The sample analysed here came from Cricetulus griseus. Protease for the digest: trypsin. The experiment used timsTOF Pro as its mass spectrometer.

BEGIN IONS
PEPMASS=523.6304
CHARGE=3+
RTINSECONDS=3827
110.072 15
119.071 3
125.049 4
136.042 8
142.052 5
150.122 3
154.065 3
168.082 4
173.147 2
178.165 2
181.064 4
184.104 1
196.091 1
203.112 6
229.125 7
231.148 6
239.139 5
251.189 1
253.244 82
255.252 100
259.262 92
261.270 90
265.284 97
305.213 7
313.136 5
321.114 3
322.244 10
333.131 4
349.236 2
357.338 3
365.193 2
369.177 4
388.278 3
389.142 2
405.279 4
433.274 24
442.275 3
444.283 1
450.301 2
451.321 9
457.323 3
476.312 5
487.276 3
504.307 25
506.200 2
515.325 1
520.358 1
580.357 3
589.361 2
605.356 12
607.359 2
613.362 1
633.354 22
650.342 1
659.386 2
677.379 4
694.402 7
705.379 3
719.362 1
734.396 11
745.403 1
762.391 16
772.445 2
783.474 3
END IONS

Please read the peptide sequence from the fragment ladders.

For the precursor at m/z 523.6304 in charge state 3+, the neutral mass is 1567.869 Da.

The y ladder begins at 19.018 (water plus a proton) and is read from the C-terminus:
y1 451.321: +432.303 = K(+304.21)
y2 580.357: +129.036 = E
y3 694.402: +114.045 = N
From the last y ion to the intact peptide (MH+): 874.47 = an unassigned stretch

b ladder from the N-terminus, baseline proton = 1.007:
b1 433.274: +432.267 = Q with the terminal +304.21
b2 504.307: +71.033 = A
b3 633.354: +129.047 = E
b4 762.391: +129.037 = E

Between the cleavages of b 762.391 and y 694.402, by the precursor mass: 113.09 = L/I

The peptide (tmtpro)-QAEELNEK(tmtpro) is the match, with a theoretical mass of 1567.870 Da. Telling L from I takes more than these masses.

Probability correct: 99%
Ion assignments: b2 (504.307), b1 (433.274), b3 (633.354), b4 (762.391), a3 (605.356), a4 (734.396), y1 (451.321), whole tag (305.213), y3 (694.402), a2 (476.312), a1 (405.279), y3-NH3 (677.379), b2-NH3 (487.276), y2 (580.357)